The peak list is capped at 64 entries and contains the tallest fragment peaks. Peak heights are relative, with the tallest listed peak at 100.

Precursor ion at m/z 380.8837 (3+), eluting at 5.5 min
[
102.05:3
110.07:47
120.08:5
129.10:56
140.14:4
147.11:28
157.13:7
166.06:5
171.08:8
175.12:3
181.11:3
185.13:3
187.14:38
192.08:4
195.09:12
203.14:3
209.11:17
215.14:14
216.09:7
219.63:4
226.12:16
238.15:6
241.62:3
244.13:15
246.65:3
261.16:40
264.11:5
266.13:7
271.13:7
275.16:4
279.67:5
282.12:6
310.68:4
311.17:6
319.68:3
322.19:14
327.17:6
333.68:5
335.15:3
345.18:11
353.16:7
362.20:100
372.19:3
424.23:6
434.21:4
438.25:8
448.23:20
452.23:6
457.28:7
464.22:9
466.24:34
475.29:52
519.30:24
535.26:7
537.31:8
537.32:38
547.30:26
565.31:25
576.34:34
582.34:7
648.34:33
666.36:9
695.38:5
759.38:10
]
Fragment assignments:
imm H: 110.07
y1-H2O: 129.10
y1: 147.11
a2: 157.13
b2: 185.13
internal-HG: 195.09
y4++: 238.15
y2-NH3: 244.13
y2: 261.16
internal-HGS-H2O: 264.11
internal-AHG: 266.13
y5-H2O++: 279.67
internal-HGS: 282.12
b3: 322.19
b7++: 333.68
y3-NH3: 345.18
internal-AHGS: 353.16
y3: 362.20
a5: 438.25
b5-H2O: 448.23
y4-H2O: 457.28
b5: 466.24
y4: 475.29
a6: 537.32
b6-H2O: 547.30
b6: 565.31
y5: 576.34
b7-H2O: 648.34
b7: 666.36
Top candidate: IAHGSVTITNK 0.99
Modified residues: none; Calculated monoisotopic mass: 1139.6299 Da; Intensity explained: 71%; Bond coverage: 8 of 10; Order not fixed by the main ion series: I1-A2, G4-S5

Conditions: Enzymatic digestion was performed using trypsin.